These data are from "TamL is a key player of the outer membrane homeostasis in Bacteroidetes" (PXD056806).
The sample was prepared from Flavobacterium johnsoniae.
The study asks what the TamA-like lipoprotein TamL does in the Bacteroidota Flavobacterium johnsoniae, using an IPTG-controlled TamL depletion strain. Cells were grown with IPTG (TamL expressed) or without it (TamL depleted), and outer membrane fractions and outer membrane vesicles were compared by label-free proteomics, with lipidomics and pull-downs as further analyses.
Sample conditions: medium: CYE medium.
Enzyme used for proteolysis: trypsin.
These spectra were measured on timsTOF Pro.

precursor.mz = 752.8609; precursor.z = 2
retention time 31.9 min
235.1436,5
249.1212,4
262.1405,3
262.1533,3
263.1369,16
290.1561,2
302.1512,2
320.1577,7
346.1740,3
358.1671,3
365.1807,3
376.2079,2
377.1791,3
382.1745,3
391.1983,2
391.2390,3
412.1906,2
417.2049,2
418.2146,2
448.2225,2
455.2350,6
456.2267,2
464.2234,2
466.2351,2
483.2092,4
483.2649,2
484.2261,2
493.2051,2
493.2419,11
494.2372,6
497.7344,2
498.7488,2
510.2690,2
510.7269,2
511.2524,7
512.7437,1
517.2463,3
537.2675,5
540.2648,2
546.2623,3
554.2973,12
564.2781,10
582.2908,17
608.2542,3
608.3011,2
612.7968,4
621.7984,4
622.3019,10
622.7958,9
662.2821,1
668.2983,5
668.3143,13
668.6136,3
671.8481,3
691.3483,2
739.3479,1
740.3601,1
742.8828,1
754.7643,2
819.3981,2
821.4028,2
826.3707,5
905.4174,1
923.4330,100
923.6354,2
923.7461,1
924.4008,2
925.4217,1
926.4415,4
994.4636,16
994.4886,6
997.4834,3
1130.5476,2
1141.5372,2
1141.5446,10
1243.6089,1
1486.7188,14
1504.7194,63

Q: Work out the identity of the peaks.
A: y2 (262.1533), y3 (377.1791), y6 (668.3143), y7 (739.3479), y8 (826.3707), y9 (923.4330), y10 (994.4636), y10²⁺ (497.7344), y11 (1141.5372), y12²⁺ (621.7984), b2 (263.1369), b4 (511.2524), b5 (582.2908), b12²⁺ (622.3019), y9-H2O (905.4174), y12-H2O²⁺ (612.7968), b3-H2O (346.1740), b4-H2O (493.2419), b5-H2O (564.2781), b8-H2O (819.3981), a2 (235.1436), a5 (554.2973), parent (1504.7194), internal TF (249.1212), internal TFA-H2O (302.1512), internal TFA (320.1577)

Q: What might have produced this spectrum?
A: YVTFAPSAPGHDSR - high, 99%

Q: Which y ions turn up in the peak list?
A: y2, y3, y6, y7, y8, y9, y10, y11 and y12.